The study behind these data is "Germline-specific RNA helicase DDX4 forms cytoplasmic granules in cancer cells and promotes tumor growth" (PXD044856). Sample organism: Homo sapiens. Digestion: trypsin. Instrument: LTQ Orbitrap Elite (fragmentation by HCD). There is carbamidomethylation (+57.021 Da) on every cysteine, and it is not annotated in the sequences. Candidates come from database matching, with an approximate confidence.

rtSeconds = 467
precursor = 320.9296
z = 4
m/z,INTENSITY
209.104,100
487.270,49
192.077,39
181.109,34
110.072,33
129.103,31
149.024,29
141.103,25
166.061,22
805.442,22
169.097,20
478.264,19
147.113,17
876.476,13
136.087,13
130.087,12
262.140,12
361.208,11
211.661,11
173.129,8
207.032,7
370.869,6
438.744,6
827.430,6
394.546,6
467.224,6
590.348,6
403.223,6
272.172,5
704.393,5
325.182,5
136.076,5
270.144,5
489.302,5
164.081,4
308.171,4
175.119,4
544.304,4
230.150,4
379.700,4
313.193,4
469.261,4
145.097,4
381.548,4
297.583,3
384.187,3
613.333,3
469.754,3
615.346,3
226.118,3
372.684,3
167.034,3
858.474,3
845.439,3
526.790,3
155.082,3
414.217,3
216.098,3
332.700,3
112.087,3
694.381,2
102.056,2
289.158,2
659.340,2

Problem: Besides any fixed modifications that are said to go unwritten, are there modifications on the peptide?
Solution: No.

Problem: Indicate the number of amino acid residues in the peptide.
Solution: The peptide has 12 residues.

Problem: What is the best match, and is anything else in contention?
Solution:
  VAHPATNTKVDK | secure

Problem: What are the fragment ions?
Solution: 110.072 is imm. H, 129.103 is y_1-H2O, 130.087 is y_1-NH3, 147.113 is y_1, 181.109 is y_3++, 262.140 is y_2, 270.144 is int PAT, 289.158 is b_6++, 308.171 is b_3, 325.182 is y_9+++, 361.208 is y_3, 370.869 is y_10+++, 384.187 is int PATN, 394.546 is y_11+++, 403.223 is y_7++, 438.744 is y_8++, 478.264 is y_9-H2O++, 487.270 is y_9++, 489.302 is y_4, 590.348 is y_5, 613.333 is int PATNTK, 704.393 is y_6, 805.442 is y_7, 858.474 is y_8-H2O, 876.476 is y_8

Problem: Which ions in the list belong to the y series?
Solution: y1, y2, y3, y4, y5, y6, y7, y8, y9, y10 and y11.